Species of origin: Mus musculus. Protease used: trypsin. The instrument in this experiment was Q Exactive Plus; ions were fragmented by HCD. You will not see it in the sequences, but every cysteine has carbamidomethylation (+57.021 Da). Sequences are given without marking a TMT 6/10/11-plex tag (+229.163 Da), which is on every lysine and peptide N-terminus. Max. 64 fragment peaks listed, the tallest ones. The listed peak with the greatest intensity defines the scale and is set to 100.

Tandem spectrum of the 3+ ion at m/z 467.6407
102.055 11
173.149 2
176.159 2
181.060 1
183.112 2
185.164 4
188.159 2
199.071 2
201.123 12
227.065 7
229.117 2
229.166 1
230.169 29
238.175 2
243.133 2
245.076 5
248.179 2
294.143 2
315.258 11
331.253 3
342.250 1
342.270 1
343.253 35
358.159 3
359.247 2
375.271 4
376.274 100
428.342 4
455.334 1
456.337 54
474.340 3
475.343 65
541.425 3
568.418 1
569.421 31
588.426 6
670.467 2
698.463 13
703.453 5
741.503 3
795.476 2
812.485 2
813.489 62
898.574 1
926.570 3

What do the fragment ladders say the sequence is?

Precursor m/z = 467.6407, charge = 3+, neutral mass = 1399.900 Da.

y series read C-terminus first; origin at water plus a proton (19.018):
y1 376.274: +357.256 = K(+229.16)
y2 475.343: +99.069 = V
y3 588.426: +113.083 = L/I
y4 703.453: +115.027 = D
The whole peptide (MH+) lies 697.45 above the last y ion, matching unidentified residues

The b ladder begins at 1.007 (a proton) and is read from the N-terminus:
b1 343.253: +342.246 = L/I with the terminal +229.16
b2 456.337: +113.084 = L/I
b3 569.421: +113.084 = L/I
b4 698.463: +129.042 = E
b5 813.489: +115.026 = D
b6 926.570: +113.081 = L/I
MH+ less water exceeds the last b ion by 456.33, corresponding to possibly K(+229.16) + V

We match the spectrum to LLLEDLVK, calculated mass 1399.906 Da. These steps cannot tell L from I.

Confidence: confident
Matched peaks: 376.274 = y1 | 475.343 = y2 | 238.175 = y2 2+ | 588.426 = y3 | 703.453 = y4 | 343.253 = b1 | 456.337 = b2 | 569.421 = b3 | 698.463 = b4 | 813.489 = b5 | 926.570 = b6 | 359.247 = y1-NH3 | 795.476 = b5-H2O | 315.258 = a1 | 428.342 = a2 | 541.425 = a3 | 670.467 = a4 | 898.574 = a6 | 201.123 = int. DL-CO | 227.065 = int. ED-H2O | 229.117 = int. DL | 243.133 = int. LE | 245.076 = int. ED | 358.159 = int. LED | 102.055 = imm(E) | 230.169 = cleaved tag